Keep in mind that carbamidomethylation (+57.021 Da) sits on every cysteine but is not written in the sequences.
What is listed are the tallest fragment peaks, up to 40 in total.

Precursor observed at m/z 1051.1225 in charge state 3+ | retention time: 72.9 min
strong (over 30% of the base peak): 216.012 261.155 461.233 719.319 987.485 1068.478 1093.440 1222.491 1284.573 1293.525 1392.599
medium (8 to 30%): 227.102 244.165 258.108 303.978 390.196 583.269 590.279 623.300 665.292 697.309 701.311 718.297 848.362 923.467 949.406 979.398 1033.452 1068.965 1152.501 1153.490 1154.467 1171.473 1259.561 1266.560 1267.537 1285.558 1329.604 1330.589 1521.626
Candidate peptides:
- QEPEVNGGSGDTISTGTEVAENMEEEAENK, probability 99%
Molecular formula: C125H199N35O58S; Theoretical neutral mass: 3150.3419 Da; Precursor error: +1.2 ppm; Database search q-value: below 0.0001; Protein: Nuclear autoantigenic sperm protein (NASP, Q2T9P4); Organism: Bos taurus
Peaks accounted for:
227.102	internal EP
258.108	b2
261.155	y2
390.196	y3
461.233	y4
583.269	b5
590.279	y5
697.309	b6
701.311	y6-H2O
719.319	y6
848.362	y7
979.398	y8
1093.440	y9
1153.490	b12-H2O
1154.467	b12-NH3
1171.473	b12
1222.491	y10
1266.560	b13-H2O
1267.537	b13-NH3
1284.573	b13
1293.525	y11
1392.599	y12
1521.626	y13

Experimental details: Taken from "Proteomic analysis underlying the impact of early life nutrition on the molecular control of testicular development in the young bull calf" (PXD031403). The analysed material came from Bos taurus. The sample: material: testes parenchyma. Enzyme used for proteolysis: trypsin. Acquisition details: instrument Q Exactive, fragmentation HCD.